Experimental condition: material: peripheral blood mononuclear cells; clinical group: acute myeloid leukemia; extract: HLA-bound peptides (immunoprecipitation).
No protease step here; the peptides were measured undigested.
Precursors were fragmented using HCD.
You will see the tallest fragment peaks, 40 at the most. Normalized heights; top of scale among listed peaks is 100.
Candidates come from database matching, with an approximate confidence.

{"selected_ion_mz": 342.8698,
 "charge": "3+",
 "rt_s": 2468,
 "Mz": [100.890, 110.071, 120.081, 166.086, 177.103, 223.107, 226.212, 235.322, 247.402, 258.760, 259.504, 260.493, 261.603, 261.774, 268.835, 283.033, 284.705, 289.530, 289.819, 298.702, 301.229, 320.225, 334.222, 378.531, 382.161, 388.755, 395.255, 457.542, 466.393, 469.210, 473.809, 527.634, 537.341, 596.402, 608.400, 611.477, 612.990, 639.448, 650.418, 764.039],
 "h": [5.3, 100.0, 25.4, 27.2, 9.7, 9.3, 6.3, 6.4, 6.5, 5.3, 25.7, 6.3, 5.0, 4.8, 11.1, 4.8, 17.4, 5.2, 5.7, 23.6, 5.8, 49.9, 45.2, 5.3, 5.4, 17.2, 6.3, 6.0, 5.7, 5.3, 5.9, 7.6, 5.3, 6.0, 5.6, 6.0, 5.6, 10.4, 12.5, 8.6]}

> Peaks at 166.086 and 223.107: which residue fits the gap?
The match is glycine (G): gap 57.021, residue mass 57.021.

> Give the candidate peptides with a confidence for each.
RRVIAAHGF, 99%

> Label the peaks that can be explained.
m/z 110.071: imm H
m/z 120.081: imm F
m/z 166.086: y1
m/z 223.107: y2
m/z 298.702: b5 2+
m/z 334.222: b6 2+
m/z 395.255: b3-NH3
m/z 596.402: b5

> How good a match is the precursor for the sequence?
A theoretical m/z of 342.8700 puts the error at -0.7 ppm.

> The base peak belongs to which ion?
The ion observed at m/z 110.071 is imm H. It represents the immonium ion of histidine.